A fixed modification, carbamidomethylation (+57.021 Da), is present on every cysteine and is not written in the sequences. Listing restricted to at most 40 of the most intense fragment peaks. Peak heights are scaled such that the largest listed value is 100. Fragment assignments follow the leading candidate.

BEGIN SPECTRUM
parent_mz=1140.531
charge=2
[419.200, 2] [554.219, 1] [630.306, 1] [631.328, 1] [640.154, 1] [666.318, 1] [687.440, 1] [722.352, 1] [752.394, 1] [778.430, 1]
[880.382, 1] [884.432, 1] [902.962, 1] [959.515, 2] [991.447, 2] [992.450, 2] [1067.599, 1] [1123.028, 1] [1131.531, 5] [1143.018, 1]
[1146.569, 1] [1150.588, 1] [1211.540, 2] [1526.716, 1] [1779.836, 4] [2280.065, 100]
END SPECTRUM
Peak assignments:
959.515,y10
1779.836,y17
991.447,y19(2+)
1131.531,p-H2O(2+)
2280.065,p
Best hit: AQVSDSATYTCHVANVAGTAEK - 60%
Neutral mass: 2279.047 Da

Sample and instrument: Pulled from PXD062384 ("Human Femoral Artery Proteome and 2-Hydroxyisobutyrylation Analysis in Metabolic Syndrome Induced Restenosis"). Sampled organism(s): Homo sapiens. Protease for the digest: trypsin. Measurements were performed with timsTOF Pro as the instrument. Multiply charged fragments may be listed at their singly charged m/z, since the data were charge-deconvoluted.